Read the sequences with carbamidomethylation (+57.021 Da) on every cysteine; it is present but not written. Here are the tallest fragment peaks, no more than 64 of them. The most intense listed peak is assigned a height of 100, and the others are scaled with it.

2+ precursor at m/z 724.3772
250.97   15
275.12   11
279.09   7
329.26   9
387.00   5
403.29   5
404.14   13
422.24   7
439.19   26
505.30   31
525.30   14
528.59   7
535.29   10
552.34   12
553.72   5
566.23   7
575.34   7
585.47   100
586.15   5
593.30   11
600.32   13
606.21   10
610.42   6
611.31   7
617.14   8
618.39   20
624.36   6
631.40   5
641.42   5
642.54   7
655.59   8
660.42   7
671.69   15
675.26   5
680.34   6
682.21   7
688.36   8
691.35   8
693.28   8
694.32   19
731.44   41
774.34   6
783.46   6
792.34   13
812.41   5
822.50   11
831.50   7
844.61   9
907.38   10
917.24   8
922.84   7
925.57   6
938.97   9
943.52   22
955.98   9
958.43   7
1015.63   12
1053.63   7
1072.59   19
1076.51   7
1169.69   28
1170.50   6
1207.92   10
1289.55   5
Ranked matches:
1. DYPGGNLLITEGAK: 99%
PTMs: none | Molecular formula: C64H102N16O22 | Calculated mass: 1446.7355 Da | Explained intensity: 46% | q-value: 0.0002 | Precursor neutral mass: 1446.740 Da | Order taken from the database: D1-Y2, G5-N6, G12-K14
Peak assignments:
250.97   15 = ?
275.12   11 = y3
279.09   7 = b2
329.26   9 = ?
387.00   5 = ?
403.29   5 = ?
404.14   13 = y4
422.24   7 = ?
439.19   26 = ?
505.30   31 = y5
525.30   14 = ?
528.59   7 = ?
535.29   10 = ?
552.34   12 = ?
553.72   5 = ?
566.23   7 = ?
575.34   7 = ?
585.47   100 = y12^2+
586.15   5 = ?
593.30   11 = ?
600.32   13 = y6-H2O
606.21   10 = ?
610.42   6 = ?
611.31   7 = ?
617.14   8 = ?
618.39   20 = y6
624.36   6 = ?
631.40   5 = ?
641.42   5 = ?
642.54   7 = ?
655.59   8 = ?
660.42   7 = ?
671.69   15 = ?
675.26   5 = ?
680.34   6 = ?
682.21   7 = ?
688.36   8 = ?
691.35   8 = ?
693.28   8 = ?
694.32   19 = ?
731.44   41 = y7
774.34   6 = ?
783.46   6 = ?
792.34   13 = ?
812.41   5 = b8-H2O
822.50   11 = ?
831.50   7 = ?
844.61   9 = y8
907.38   10 = ?
917.24   8 = ?
922.84   7 = ?
925.57   6 = b9-H2O
938.97   9 = ?
943.52   22 = b9
955.98   9 = ?
958.43   7 = ?
1015.63   12 = y10
1053.63   7 = ?
1072.59   19 = y11
1076.51   7 = ?
1169.69   28 = y12
1170.50   6 = y12 13C
1207.92   10 = ?
1289.55   5 = ?

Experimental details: Material from Leishmania donovani was analysed. Sample conditions: strain: HU3; material: promastigote cells; time: mid-logarithmic growth phase; medium: RPMI with 10% fetal bovine serum and hemin. Peptides were generated by digestion with trypsin. The instrument used was LTQ Orbitrap Velos. MS2 resolution: low (0.5 m/z tolerance).